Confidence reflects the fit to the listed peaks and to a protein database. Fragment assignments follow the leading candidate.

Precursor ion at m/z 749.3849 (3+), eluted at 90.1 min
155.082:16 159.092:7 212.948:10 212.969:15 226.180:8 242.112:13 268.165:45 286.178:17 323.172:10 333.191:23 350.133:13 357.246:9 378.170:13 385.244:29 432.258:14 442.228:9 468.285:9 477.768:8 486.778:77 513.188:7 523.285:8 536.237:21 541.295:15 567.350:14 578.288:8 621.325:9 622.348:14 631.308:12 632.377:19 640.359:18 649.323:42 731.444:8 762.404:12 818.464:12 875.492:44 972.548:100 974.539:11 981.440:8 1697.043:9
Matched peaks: 333.191 [y2]; 432.258 [y3]; 632.377 [y5]; 731.444 [y6]; 875.492 [y8]; 972.548 [y9]; 486.778 [y9^2]; 286.178 [b3]; 385.244 [b4]; 536.237 [b5]; 649.323 [b6]; 762.404 [b7]; 477.768 [y9-H2O^2]; 155.082 [b2-H2O]; 268.165 [b3-H2O]; 631.308 [b6-H2O]; 357.246 [a4]; 621.325 [a6]; 242.112 [int. PGS]; 350.133 [int. SDF]; 378.170 [int. C(+47.98)LI]; 442.228 [int. PGSVT]; 541.295 [int. PGSVTV]; 159.092 [immonium W]
Peptide: ATLVC(+47.98)LISDFYPGSVTVVWK
Chance of being right: 0.90
Chemical formula: C104H160N22O31S
Calculated monoisotopic mass: 2245.1341 Da
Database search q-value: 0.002
Neutral mass: 2245.133 Da
Order not shown by the fragments: A1-L3, S8-Y11, G13-S14, T16-V17, W19-K20

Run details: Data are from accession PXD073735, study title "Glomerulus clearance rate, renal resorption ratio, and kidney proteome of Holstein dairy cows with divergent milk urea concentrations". The sample was obtained from Bos taurus. The sample: strain: German Holstein; material: kidney cortex and medulla; medium: total mixed ration, 15% crude protein. Proteolytic enzyme: trypsin. Acquisition was done on Q Exactive HF.